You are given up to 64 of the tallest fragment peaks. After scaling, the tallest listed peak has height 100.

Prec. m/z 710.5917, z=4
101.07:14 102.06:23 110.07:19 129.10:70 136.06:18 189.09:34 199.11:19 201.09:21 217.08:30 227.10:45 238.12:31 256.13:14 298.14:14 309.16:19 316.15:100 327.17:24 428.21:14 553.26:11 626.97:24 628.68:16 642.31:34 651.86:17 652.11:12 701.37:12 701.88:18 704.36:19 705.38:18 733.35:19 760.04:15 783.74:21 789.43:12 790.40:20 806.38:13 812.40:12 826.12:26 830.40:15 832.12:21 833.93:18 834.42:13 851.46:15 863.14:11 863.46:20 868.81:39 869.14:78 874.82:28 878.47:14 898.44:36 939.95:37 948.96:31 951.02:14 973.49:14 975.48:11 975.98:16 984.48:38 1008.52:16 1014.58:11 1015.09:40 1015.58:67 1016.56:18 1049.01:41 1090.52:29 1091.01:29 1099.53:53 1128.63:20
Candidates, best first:
1. VKWRYSNKSEETASETAETPASAPEA, probable, 90%
Elemental formula: C121H187N33O46; Calculated monoisotopic mass: 2838.3308 Da; Matched intensity: 41%; Precursor neutral mass: 2838.338 Da; Stretches of unproven order: V1-E11, T12-A13, P20-A23, P24-A26
Identified fragments:
102.06,imm E
201.09,y2-H2O
238.12,internal PAS-H2O
256.13,internal PAS
298.14,y3-H2O
316.15,y3
327.17,internal PASA
553.26,internal PASAPE
642.31,y7
704.36,b11++
733.35,b19+++
790.40,b13++
833.93,b14++
898.44,b15++
939.95,b16-H2O++
948.96,b16++
975.48,b17-H2O++
975.98,b17-NH3++
984.48,b17++
1049.01,b18++
1090.52,b19-H2O++
1091.01,b19-NH3++
1099.53,b19++

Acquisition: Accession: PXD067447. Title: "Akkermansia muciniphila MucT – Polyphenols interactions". This sample is of Akkermansia muciniphila ATCC BAA-835 origin. Experimental condition: strain: MucT (ATCC BAA-835); material: cells; medium: basal medium; treatment: vehicle control; time: 12 h. The peptides come from proteins digested with trypsin. Data were collected with HCD fragmentation on Orbitrap Exploris 480.